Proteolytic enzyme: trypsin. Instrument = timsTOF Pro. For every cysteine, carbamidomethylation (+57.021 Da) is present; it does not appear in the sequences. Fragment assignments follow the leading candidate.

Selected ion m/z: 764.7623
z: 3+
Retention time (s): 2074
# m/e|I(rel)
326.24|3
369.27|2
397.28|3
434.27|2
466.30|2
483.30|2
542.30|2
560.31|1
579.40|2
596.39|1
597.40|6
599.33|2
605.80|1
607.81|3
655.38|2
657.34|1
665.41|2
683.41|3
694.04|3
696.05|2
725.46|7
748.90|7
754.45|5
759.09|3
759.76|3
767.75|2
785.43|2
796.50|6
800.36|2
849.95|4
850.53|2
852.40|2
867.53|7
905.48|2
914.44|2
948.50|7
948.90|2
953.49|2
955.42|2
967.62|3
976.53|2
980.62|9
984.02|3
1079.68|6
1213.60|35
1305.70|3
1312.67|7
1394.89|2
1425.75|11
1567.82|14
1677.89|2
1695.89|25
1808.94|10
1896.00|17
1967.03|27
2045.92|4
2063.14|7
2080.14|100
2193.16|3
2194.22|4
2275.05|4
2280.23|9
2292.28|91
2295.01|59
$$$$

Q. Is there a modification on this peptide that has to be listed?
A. No, none to report.

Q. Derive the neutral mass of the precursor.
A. 2291.265 Da, calculated as (m/z − 1.00728) × 3.

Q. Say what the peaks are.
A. y9 (953.49), y11 (1213.60), y12 (1312.67), y13 (1425.75), y14^2+ (748.90), y15 (1567.82), y16 (1695.89), y18 (1896.00), y18^2+ (948.50), y19 (1967.03), y19^2+ (984.02), y20 (2080.14), y20^3+ (694.04), b3 (326.24), b4 (397.28), b6 (597.40), b7 (725.46), b8 (796.50), b9 (867.53), b10 (980.62), b11 (1079.68), y16-H2O (1677.89), b5-H2O (466.30), b6-H2O (579.40), precursor-NH3^3+ (759.09), precursor (2292.28)

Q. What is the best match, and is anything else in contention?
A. VILASLQAALVPYDANIHNAAK
Probability correct: 0.99